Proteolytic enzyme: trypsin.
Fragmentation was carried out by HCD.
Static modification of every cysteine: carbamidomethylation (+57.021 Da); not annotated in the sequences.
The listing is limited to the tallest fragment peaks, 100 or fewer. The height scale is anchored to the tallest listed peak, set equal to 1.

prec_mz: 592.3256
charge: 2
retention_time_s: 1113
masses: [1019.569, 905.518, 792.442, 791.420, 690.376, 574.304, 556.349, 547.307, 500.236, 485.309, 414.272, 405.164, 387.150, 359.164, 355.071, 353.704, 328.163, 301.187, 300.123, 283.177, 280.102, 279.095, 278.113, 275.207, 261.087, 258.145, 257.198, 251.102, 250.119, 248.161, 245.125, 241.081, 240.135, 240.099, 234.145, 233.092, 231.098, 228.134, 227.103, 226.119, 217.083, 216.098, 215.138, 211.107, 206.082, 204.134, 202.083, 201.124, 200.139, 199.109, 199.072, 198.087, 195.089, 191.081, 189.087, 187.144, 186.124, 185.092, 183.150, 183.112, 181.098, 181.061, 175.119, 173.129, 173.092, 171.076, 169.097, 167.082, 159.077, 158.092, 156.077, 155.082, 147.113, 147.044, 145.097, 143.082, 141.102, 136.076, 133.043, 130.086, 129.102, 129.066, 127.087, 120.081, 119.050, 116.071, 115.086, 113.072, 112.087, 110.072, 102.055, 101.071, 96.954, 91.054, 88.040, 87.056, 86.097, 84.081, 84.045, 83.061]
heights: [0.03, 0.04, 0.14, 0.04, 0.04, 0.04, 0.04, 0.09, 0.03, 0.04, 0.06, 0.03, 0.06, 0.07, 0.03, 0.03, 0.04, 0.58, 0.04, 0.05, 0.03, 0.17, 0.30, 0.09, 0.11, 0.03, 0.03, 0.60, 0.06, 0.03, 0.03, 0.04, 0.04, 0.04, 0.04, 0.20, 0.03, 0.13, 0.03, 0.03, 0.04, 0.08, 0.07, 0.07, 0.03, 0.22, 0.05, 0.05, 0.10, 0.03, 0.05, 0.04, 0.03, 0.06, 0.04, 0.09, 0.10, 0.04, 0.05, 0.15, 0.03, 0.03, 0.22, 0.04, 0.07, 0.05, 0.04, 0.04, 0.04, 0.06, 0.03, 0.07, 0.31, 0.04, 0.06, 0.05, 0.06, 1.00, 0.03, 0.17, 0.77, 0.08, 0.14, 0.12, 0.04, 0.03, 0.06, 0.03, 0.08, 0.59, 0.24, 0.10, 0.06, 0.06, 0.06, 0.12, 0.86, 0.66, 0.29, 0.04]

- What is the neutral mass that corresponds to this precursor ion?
  Neutral mass: 1182.637 Da; formula: (m/z − 1.00728) × 2.

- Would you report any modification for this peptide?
  No modification to report.

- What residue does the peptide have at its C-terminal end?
  Lysine (K).

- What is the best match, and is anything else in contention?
  LNTNNAAALPGK
Certainty: 99%

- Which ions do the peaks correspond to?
  84.081 -> immonium K-NH3, 86.097 -> immonium L/I, 87.056 -> immonium N, 129.102 -> y1-H2O+, 130.086 -> y1-NH3+, 147.113 -> y1+, 186.124 -> y2-H2O+, 200.139 -> a2+, 204.134 -> y2+, 211.107 -> b2-NH3+, 228.134 -> b2+, 283.177 -> y3-H2O+, 301.187 -> y3+, 328.163 -> internal NAAA, 414.272 -> y4+, 485.309 -> y5+, 556.349 -> y6+

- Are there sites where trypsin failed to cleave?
  It has none.

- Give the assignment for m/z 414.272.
  The peak at m/z 414.272 is the ion y4+, which here means the last 4 residues (LPGK), charge 1+.